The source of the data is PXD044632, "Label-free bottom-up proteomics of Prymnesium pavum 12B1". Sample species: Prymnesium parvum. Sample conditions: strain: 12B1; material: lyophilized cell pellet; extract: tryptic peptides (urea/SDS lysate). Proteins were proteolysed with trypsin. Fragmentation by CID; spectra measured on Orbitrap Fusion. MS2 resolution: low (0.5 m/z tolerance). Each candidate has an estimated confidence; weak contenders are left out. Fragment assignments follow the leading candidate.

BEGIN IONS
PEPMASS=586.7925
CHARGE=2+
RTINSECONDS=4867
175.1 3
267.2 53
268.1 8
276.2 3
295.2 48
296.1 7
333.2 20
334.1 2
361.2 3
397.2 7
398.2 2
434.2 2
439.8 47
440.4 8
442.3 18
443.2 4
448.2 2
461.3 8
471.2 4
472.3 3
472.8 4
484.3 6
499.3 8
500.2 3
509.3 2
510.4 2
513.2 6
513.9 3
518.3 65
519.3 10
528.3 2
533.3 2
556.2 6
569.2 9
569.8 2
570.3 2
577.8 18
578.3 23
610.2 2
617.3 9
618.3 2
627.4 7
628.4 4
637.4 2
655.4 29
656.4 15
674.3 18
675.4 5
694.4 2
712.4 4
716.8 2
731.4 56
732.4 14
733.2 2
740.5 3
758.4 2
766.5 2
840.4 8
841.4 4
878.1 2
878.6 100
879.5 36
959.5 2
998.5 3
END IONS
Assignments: y(1) = 175.1, y(2) = 276.2, y(3) = 333.2, y(4) = 461.3, y(5) = 518.3, y(6) = 617.3, y(7) = 674.3, y(8) = 731.4, y(9) = 878.6, y(9)(2+) = 439.8, b(2) = 295.2, b(3) = 442.3, b(4) = 499.3, b(5) = 556.2, b(6) = 655.4, b(7) = 712.4, b(8) = 840.4, b(10) = 998.5, b(6)-H2O = 637.4, b(7)-H2O = 694.4, a(2) = 267.2, a(4) = 471.2, a(5) = 528.3, a(6) = 627.4, parent-H2O(2+) = 577.8, b(3) M+1 = 443.2, y(5) M+1 = 519.3, y(6) M+1 = 618.3, y(7) M+1 = 675.4, y(8) M+1 = 732.4, b(8) M+1 = 841.4, y(9) M+1 = 879.5
Best candidate: FFFGGVGQGTR
Posterior probability: 0.99
Not ruled out: none
Modifications: none
Calculated mass: 1171.5774 Da
Mass error: -6.0 ppm
Explained intensity: 81%
Cleavages seen: 9 of 10
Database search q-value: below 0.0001
Source protein: 3-hydroxyisobutyrate dehydrogenase (AB1Y20_001910, A0AB34J7C1)
Position in protein: 163-173
Observed mass: 1171.570 Da
Residues whose order the peaks leave open: none